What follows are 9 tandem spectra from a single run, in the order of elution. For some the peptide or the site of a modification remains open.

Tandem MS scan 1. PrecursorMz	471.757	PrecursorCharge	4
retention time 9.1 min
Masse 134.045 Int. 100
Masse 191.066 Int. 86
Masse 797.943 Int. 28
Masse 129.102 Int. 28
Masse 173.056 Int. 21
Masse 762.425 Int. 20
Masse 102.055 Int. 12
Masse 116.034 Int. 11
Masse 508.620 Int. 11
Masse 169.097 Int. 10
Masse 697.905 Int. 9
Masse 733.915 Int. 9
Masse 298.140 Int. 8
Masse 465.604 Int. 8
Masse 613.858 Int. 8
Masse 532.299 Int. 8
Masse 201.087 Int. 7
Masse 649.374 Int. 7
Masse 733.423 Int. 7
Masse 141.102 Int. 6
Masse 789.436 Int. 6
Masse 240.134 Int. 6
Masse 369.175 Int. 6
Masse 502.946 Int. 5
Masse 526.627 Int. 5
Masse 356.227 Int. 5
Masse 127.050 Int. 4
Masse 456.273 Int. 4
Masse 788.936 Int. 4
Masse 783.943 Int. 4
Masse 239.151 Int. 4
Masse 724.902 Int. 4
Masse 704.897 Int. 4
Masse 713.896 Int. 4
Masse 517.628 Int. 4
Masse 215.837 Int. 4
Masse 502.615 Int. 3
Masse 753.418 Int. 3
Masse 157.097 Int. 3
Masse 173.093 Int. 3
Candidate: KQVKKEVKEEPAEAVGD - 90%
Modifications: none | Formula: C81H138N22O29 | Share of listed intensity explained: 86% | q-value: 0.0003
Peak labels: 102.055 Imm-E, 116.034 y1-18, 129.102 internal VG-28, 134.045 y1, 141.102 internal PA-28, 157.097 internal VG, 169.097 internal PA, 173.056 y2-18, 173.093 internal AE-28, 191.066 y2, 201.087 internal AE, 239.151 b2-18, 240.134 b2-17, 298.140 internal EPA, 356.227 b3, 369.175 internal PAEA, 465.604 b12^3, 508.620 b13^3, 532.299 b14^3, 613.858 b10^2, 697.905 b12^2, 753.418 b13-18^2, 762.425 b13^2, 788.936 b14-18^2, 789.436 b14-17^2, 797.943 b14^2

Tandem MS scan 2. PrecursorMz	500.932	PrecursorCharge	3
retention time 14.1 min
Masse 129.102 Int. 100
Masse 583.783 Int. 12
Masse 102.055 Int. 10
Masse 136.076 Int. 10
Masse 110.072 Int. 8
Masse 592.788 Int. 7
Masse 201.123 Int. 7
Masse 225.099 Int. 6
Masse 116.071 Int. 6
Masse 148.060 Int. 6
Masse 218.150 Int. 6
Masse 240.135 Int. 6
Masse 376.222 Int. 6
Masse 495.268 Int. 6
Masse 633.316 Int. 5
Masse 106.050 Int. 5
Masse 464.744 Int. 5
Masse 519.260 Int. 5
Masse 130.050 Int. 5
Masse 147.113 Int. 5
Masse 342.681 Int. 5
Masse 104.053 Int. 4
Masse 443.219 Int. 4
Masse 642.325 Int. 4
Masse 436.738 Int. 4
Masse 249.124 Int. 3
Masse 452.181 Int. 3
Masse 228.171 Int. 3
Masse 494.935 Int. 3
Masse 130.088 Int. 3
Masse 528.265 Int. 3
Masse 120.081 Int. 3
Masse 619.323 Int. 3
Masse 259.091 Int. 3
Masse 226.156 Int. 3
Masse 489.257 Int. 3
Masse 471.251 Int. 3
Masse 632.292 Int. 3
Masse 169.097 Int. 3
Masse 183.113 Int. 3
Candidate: EFKRHVEEEVKA - 90%
Modifications: none | Formula: C66H105N19O21 | Share of listed intensity explained: 29% | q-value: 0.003
Peak labels: 102.055 a1, 110.072 Imm-H, 120.081 Imm-F, 201.123 y2-17, 218.150 y2, 249.124 a2, 494.935 precursor-18^3, 495.268 precursor-18^3 M+1, 519.260 b8-18^2, 528.265 b8^2, 583.783 b9-18^2, 592.788 b9^2, 633.316 b10-18^2, 642.325 b10^2

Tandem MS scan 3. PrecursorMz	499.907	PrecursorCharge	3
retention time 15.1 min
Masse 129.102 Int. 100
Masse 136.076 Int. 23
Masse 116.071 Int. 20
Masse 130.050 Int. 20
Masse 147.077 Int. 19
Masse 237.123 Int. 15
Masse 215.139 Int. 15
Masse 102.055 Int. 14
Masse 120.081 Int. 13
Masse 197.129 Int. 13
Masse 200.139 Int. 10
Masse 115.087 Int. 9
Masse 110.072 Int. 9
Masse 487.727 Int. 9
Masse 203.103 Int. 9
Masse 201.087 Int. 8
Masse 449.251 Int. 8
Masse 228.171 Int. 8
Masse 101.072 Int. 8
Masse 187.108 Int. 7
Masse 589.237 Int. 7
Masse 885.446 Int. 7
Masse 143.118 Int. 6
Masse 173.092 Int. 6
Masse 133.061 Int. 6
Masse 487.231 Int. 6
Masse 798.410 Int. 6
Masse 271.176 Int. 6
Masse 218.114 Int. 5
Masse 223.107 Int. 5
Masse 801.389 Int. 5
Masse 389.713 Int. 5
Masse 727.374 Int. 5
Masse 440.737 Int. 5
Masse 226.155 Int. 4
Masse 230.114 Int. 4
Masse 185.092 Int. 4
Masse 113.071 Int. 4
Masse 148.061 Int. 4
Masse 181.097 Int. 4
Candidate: ELTYQTEEDKKN - 60%
Peak labels: 101.072 Imm-Q, 102.055 a1, 133.061 y1, 136.076 Imm-Y, 215.139 a2, 487.231 y8-18^2, 487.727 y8-17^2

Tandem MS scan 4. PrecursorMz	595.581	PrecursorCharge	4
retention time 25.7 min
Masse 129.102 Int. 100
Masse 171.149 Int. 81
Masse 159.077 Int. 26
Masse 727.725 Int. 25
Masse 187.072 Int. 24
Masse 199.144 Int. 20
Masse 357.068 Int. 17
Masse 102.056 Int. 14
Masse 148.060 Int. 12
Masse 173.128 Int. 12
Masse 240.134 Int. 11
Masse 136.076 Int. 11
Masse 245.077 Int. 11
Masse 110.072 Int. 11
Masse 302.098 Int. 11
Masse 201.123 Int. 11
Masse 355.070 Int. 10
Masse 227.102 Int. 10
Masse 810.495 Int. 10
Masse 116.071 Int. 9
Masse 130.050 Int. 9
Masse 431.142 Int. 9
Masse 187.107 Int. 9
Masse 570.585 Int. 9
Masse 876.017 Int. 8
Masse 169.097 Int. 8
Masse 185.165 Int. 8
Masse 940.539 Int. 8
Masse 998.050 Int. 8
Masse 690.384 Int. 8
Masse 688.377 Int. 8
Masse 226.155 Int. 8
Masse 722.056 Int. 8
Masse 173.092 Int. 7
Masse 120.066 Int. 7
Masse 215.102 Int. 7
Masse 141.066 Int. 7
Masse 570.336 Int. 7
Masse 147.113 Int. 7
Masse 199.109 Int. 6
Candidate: VVDADEMYLKGKLVKKEGGKAT - 90%
Modifications: none | Formula: C105H179N27O33S | Share of listed intensity explained: 39% | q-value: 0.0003
Peak labels: 102.056 y1-18, 120.066 y1, 136.076 Imm-Y, 171.149 a2, 173.092 y2-18, 199.144 b2, 302.098 internal DAD, 431.142 internal DADE, 690.384 y7, 727.725 y20^3, 810.495 y15^2, 876.017 y16^2, 940.539 y17^2, 998.050 y18^2

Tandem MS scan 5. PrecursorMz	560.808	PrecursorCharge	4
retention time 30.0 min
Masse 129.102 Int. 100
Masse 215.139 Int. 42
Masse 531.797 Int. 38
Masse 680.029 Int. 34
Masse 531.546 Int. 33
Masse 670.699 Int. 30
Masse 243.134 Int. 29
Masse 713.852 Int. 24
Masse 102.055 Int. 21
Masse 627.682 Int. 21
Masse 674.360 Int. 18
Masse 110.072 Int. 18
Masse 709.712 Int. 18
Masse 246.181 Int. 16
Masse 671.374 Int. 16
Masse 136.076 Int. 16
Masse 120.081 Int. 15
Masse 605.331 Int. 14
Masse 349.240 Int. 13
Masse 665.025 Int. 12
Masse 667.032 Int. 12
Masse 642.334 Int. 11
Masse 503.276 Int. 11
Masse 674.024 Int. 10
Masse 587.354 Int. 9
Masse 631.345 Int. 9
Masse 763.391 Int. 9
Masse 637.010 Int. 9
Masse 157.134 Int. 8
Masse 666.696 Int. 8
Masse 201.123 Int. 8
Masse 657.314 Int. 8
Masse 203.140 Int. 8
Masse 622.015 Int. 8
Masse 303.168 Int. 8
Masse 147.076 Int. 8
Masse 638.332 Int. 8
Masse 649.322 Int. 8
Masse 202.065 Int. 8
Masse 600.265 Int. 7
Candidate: IEEFKRHVEEEVKAKNALA - 90%
Modifications: none | Formula: C99H162N28O31 | Share of listed intensity explained: 36% | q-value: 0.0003
Peak labels: 102.055 Imm-E, 110.072 Imm-H, 120.081 Imm-F, 203.140 y2, 215.139 a2, 243.134 b2, 587.354 y6, 649.322 b10^2, 666.696 y17^3, 667.032 y17^3 M+1, 680.029 b17^3, 709.712 y18^3, 713.852 b11^2, 763.391 b12^2

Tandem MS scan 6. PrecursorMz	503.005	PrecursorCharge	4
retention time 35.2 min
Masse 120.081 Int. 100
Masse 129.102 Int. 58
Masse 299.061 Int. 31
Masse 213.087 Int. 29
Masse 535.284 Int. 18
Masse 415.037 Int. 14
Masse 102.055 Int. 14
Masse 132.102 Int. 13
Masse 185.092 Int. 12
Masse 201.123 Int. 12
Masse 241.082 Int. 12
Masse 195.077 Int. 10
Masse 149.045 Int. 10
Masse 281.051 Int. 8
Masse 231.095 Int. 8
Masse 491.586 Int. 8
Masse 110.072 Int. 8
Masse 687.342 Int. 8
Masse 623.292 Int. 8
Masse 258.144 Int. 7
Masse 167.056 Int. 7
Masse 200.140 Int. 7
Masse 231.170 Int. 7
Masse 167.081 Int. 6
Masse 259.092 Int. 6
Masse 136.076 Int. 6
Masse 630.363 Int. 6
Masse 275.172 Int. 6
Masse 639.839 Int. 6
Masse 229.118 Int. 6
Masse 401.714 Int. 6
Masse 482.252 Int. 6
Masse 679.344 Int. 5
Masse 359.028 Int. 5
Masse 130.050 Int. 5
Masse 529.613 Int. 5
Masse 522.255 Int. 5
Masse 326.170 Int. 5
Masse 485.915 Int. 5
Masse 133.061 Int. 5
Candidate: EEFPDLSKHNNHMAKVL - 90%
Modifications: none | Formula: C88H137N25O27S | Share of listed intensity explained: 40% | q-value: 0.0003
Peak labels: 102.055 a1, 110.072 Imm-H, 120.081 Imm-F, 132.102 y1, 231.095 a2, 231.170 y2, 241.082 b2-18, 259.092 b2, 326.170 internal PDL, 401.714 y14^4, 535.284 y14^3, 639.839 y11^2

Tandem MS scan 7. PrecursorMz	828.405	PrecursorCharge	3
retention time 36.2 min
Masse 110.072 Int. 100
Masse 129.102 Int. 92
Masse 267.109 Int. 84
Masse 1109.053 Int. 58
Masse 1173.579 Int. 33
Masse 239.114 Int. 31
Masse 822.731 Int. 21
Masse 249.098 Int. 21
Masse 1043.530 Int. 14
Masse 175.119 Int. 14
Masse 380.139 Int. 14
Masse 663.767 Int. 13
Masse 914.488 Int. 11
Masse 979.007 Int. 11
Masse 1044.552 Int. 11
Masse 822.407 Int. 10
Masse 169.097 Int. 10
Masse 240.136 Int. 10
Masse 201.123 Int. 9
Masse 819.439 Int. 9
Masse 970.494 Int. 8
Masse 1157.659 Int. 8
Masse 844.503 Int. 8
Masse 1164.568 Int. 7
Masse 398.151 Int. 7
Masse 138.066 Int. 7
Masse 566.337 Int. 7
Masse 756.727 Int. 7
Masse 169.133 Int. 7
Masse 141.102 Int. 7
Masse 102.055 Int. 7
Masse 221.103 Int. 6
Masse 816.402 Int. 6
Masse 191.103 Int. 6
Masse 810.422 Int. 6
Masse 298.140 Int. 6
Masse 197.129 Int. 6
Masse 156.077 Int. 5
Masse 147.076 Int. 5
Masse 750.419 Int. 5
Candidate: HEMEEAQERADIAESQVNKLR - 90%
Modifications: none | Formula: C101H167N33O38S | Share of listed intensity explained: 69% | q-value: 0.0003
Peak labels: 102.055 Imm-E, 110.072 Imm-H, 175.119 y1, 239.114 a2, 249.098 b2-18, 267.109 b2, 380.139 b3-18, 398.151 b3, 663.767 b11^2, 750.419 y13^2, 822.407 precursor-18^3, 822.731 precursor-17^3, 844.503 y7, 914.488 y16^2, 970.494 y17-17^2, 979.007 y17^2, 1043.530 y18^2, 1109.053 y19^2, 1157.659 y10, 1164.568 y20-18^2, 1173.579 y20^2

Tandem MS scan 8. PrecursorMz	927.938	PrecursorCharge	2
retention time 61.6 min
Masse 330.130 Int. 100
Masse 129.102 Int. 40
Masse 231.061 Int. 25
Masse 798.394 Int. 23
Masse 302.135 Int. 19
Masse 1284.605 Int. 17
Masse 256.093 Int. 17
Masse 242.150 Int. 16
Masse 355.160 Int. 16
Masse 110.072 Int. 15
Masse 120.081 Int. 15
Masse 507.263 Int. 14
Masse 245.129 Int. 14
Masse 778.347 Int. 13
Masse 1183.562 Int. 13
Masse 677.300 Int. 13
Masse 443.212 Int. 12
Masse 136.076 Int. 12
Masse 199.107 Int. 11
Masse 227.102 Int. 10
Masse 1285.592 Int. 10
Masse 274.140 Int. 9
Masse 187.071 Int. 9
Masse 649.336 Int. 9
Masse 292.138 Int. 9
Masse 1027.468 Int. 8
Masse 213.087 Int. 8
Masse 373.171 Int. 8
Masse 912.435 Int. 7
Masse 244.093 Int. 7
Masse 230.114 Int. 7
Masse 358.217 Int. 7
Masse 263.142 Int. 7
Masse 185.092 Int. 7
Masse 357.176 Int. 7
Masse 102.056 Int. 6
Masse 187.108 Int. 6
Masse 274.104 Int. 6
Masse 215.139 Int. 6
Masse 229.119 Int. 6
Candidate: DDVIQTGVDNPGHPFIM - 99%
Modifications: none | Formula: C81H123N21O27S | Share of listed intensity explained: 58% | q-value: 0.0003
Peak labels: 110.072 Imm-H, 120.081 Imm-F, 230.114 internal QT, 231.061 b2, 242.150 internal IQ, 245.129 y2-18, 263.142 y2, 292.138 internal PGH, 302.135 a3, 330.130 b3, 373.171 internal TGVD, 443.212 b4, 507.263 y4, 798.394 y7, 912.435 y8, 1027.468 y9, 1183.562 y11, 1284.605 y12

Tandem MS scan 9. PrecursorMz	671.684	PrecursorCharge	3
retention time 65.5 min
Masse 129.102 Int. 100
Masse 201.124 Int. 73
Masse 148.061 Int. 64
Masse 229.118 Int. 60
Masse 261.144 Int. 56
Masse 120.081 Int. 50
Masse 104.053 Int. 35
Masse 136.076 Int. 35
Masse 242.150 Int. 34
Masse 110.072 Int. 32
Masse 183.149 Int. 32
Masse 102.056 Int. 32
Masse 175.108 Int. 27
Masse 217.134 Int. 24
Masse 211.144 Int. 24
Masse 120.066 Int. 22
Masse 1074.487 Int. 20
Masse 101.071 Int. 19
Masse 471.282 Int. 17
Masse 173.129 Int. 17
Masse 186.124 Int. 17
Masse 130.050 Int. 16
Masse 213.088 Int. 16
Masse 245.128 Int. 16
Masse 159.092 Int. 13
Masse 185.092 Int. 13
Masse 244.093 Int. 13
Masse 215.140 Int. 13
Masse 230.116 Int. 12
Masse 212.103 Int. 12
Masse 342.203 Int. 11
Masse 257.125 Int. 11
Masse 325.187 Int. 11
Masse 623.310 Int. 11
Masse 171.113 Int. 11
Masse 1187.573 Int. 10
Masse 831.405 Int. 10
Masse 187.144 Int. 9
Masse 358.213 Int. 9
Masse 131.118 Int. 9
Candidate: GKMQGSLEDQIVAANPLLE - 90%
Modifications: none | Formula: C86H145N23O30S | Share of listed intensity explained: 35% | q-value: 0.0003
Peak labels: 101.071 Imm-Q, 102.056 Imm-E, 104.053 Imm-M, 130.050 y1-18, 148.061 y1, 186.124 b2, 242.150 internal VAA, 257.125 internal AAN, 261.144 y2, 325.187 internal NPL, 471.282 y4, 831.405 b8, 1074.487 b10, 1187.573 b11

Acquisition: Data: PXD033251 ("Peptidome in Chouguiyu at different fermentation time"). Species: Siniperca chuatsi. These are peptides measured without any protease digest. Acquisition details: instrument Q Exactive HF, fragmentation HCD.